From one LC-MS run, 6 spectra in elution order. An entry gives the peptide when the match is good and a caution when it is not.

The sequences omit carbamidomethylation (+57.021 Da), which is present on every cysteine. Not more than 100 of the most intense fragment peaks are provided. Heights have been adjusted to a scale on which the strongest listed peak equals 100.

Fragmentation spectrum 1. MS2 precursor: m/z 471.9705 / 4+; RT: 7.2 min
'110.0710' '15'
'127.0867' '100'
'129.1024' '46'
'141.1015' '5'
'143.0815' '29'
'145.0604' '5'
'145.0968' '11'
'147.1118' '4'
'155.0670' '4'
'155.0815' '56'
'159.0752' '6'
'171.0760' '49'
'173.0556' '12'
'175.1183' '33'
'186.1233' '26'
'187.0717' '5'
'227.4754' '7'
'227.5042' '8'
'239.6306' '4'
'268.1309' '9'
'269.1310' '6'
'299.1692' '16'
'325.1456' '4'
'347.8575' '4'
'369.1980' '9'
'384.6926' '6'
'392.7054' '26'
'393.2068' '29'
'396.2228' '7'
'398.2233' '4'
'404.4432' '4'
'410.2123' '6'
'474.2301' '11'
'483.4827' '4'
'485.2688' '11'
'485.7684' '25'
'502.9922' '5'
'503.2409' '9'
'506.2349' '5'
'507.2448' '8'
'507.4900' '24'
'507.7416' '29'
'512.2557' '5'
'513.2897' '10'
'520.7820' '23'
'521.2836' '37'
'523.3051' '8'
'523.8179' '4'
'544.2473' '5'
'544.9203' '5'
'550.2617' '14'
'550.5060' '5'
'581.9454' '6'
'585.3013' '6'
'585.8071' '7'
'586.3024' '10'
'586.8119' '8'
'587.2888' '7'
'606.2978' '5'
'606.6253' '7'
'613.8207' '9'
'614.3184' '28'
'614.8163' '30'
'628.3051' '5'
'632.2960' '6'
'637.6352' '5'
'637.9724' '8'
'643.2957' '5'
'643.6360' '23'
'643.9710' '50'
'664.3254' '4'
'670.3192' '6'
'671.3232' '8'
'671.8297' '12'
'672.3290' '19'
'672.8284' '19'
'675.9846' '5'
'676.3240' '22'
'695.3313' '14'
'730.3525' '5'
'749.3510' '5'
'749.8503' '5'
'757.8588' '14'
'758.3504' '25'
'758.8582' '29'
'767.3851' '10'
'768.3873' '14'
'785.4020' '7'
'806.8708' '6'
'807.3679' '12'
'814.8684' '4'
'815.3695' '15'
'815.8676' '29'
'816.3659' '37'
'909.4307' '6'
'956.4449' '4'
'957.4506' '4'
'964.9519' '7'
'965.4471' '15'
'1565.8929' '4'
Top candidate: unassigned
Neutral mass: 1883.853 Da

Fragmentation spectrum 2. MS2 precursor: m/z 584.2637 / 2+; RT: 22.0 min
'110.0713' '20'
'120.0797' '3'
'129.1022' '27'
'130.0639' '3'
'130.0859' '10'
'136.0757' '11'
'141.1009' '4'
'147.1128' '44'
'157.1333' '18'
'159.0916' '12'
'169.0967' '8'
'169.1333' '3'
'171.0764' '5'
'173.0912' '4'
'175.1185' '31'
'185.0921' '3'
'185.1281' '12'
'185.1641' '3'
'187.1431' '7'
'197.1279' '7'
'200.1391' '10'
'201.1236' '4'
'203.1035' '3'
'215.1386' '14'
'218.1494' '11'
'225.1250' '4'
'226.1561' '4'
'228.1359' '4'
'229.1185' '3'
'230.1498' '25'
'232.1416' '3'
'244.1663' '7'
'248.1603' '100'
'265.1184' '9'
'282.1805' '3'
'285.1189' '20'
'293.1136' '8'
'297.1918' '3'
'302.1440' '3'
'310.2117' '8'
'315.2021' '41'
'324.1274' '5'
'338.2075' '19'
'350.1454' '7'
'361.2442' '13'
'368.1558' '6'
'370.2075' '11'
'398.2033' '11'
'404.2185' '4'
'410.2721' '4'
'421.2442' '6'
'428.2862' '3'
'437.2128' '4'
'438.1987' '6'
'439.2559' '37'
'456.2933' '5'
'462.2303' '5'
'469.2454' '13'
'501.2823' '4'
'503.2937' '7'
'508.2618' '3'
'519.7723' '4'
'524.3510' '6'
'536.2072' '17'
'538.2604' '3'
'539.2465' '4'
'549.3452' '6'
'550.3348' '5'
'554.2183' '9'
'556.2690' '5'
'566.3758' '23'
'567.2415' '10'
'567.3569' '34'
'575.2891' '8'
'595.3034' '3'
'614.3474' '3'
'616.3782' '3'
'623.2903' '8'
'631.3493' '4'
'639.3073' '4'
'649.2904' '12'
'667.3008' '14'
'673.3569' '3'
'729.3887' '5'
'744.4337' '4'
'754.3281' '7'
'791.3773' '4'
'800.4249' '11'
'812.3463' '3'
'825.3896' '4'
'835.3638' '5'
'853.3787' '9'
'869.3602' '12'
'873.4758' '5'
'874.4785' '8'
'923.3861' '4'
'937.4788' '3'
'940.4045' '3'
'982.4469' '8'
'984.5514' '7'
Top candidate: none found
Neutral mass: 1166.513 Da
Several fragments fit a peptide of similar m/z: ETHADLWPAK [z=2] - 147.1128 -> y1+, 218.1494 -> y2+, 315.2021 -> y3+, 368.1558 -> b3+, 501.2823 -> y4+, 554.2183 -> b5+, 667.3008 -> b6+, 729.3887 -> y6+, 800.4249 -> y7+, 853.3787 -> b7+

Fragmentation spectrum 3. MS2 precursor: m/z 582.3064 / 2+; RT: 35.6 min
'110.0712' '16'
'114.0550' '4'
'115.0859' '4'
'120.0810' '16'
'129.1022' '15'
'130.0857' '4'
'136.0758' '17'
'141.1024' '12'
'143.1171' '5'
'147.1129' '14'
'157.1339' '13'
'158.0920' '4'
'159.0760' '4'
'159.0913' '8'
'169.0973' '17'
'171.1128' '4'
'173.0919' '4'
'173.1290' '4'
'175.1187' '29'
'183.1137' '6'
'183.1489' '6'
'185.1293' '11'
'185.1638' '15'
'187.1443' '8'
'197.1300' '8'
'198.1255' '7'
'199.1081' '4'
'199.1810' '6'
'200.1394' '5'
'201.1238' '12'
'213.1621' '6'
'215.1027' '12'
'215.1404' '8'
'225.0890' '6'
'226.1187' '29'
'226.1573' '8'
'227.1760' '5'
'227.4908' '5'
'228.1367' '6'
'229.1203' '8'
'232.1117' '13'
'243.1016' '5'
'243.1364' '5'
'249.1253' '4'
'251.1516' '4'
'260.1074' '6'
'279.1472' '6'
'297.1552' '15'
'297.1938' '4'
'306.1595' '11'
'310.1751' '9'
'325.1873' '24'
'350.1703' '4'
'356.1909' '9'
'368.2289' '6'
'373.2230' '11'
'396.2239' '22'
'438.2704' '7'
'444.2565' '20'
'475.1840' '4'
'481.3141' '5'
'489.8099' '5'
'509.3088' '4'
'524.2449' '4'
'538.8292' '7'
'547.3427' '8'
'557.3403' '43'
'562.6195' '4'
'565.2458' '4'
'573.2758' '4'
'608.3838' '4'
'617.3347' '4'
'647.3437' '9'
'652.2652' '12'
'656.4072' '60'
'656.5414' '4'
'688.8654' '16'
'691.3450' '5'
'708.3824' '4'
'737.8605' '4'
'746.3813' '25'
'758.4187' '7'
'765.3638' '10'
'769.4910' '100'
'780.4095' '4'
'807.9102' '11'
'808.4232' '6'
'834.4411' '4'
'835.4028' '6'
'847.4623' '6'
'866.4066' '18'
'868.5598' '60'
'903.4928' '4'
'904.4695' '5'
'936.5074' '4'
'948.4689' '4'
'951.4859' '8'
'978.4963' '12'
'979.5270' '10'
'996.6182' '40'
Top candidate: ALITLSSGDMR - high, 85%
Modified residues: none
Calculated mass: 1162.6016 Da
Neutral mass: 1162.598 Da
What each peak is: 175.1187 -> y1+, 306.1595 -> y2+, 565.2458 -> y5+, 652.2652 -> y6+, 765.3638 -> y7+, 866.4066 -> y8+, 185.1293 -> b2+, 158.0920 -> y1-NH3+, 157.1339 -> a2+
Probable second peptide in the scan: APQVLVLAPTR [z=2] - 169.0973 -> b2+, 297.1552 -> b3+, 373.2230 -> y3+, 396.2239 -> b4+, 444.2565 -> y4+, 509.3088 -> b5+, 557.3403 -> y5+, 656.4072 -> y6+, 769.4910 -> y7+, 868.5598 -> y8+, 996.6182 -> y9+

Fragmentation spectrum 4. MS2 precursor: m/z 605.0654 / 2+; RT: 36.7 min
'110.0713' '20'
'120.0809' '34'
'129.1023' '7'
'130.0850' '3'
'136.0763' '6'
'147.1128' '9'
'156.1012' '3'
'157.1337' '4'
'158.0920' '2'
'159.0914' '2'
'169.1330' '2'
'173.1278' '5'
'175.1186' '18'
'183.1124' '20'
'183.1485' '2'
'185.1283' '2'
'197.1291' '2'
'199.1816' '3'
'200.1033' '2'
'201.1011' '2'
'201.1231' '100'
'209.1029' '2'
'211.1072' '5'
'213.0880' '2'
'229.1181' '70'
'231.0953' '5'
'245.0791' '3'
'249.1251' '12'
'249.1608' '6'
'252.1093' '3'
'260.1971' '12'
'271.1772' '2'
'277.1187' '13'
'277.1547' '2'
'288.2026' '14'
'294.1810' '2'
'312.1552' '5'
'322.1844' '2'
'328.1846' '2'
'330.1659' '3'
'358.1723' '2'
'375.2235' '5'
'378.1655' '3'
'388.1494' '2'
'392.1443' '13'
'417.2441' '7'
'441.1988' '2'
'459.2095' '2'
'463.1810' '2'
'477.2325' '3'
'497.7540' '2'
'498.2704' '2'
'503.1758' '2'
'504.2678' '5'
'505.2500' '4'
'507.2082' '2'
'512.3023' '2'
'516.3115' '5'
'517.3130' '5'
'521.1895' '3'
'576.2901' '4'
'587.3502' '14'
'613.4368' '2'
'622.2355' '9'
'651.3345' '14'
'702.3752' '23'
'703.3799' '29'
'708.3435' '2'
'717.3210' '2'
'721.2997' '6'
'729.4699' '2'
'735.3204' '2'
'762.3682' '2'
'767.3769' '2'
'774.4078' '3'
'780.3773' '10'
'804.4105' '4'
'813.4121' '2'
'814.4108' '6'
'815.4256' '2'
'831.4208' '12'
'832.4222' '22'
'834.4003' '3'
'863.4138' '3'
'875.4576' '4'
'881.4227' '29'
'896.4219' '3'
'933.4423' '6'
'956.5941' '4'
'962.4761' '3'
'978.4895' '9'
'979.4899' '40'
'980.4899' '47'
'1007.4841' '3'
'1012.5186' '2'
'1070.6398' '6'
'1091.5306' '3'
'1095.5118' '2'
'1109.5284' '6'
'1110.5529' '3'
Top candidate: no reliable match
Neutral mass: 1208.116 Da
Several fragments fit a peptide of similar m/z: VEVTEFEDIK [z=2] - 147.1128 -> y1+, 229.1181 -> b2+, 260.1971 -> y2+, 328.1846 -> b3+, 375.2235 -> y3+, 504.2678 -> y4+, 651.3345 -> y5+, 780.3773 -> y6+, 881.4227 -> y7+, 980.4899 -> y8+, 1109.5284 -> y9+

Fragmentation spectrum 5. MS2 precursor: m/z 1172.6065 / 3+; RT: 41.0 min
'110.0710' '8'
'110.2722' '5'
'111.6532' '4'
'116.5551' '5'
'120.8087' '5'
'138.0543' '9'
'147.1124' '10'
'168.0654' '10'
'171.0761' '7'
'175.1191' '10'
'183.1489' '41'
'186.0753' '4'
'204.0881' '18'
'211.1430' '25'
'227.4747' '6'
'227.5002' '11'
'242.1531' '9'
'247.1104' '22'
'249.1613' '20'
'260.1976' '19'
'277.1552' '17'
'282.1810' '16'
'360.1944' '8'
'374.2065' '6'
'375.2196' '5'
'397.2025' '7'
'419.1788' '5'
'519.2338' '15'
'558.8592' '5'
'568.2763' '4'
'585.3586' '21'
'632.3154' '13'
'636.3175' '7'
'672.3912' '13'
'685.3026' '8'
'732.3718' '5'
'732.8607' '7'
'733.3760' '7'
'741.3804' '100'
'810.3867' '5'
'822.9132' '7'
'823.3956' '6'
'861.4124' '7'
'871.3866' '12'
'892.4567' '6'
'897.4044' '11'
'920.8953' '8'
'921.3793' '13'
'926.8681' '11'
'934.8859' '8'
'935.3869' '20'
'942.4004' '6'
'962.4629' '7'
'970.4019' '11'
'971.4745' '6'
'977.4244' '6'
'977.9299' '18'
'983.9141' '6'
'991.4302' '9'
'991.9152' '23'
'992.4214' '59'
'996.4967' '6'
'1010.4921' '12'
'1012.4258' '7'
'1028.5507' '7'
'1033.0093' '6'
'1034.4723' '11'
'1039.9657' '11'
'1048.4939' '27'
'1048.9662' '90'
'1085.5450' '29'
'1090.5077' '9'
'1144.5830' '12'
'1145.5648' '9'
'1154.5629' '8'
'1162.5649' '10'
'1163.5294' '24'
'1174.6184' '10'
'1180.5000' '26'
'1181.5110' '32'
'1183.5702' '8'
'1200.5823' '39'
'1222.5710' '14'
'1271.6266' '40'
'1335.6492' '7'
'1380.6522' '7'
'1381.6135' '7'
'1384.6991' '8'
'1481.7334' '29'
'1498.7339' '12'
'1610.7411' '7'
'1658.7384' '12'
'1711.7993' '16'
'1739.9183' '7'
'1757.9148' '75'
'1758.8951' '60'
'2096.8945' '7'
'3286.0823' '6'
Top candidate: unknown
Neutral mass: 3514.798 Da

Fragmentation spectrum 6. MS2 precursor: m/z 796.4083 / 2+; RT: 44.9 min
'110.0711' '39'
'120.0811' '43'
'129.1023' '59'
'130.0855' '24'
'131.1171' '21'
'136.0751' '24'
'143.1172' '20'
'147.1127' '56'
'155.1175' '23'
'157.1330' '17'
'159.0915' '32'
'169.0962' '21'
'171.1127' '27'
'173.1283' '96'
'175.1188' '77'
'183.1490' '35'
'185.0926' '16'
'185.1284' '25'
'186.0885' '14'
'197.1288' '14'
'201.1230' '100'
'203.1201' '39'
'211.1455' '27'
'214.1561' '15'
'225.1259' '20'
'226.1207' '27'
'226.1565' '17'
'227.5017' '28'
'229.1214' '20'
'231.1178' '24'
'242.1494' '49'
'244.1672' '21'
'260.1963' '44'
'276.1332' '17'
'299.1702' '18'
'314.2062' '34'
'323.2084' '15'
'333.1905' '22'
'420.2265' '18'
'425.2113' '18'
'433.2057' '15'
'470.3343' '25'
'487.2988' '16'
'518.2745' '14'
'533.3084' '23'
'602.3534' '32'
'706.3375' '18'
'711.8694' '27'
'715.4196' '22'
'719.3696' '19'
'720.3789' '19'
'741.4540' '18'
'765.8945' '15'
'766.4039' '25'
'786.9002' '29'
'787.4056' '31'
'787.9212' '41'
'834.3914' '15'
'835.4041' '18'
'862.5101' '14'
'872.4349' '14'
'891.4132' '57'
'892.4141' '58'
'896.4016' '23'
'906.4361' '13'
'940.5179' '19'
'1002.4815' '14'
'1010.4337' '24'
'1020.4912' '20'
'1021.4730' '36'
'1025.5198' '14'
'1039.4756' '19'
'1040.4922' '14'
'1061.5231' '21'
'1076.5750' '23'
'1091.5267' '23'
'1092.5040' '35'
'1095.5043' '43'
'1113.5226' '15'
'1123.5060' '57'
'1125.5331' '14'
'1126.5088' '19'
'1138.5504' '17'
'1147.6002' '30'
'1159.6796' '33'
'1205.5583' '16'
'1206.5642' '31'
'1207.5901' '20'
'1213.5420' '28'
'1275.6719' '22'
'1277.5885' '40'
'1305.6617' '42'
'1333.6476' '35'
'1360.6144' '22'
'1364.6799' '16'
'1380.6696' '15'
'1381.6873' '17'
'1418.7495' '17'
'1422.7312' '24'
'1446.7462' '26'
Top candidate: not identified
Neutral mass: 1590.802 Da

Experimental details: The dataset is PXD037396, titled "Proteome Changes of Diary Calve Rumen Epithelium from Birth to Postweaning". Biological source: Bos taurus. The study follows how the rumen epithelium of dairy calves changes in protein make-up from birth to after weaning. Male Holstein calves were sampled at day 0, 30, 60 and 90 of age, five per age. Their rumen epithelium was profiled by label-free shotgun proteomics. Rumen epithelium ground in liquid nitrogen, lysed in urea buffer, reduced, alkylated, acetone precipitated, trypsin digested and C18 desalted. Label-free nanoLC-MS/MS on a C18 column with a Q Exactive HF, data-dependent top-40 HCD. Digestion of the proteins employed trypsin. Instrument: Q Exactive HF (fragmentation by HCD).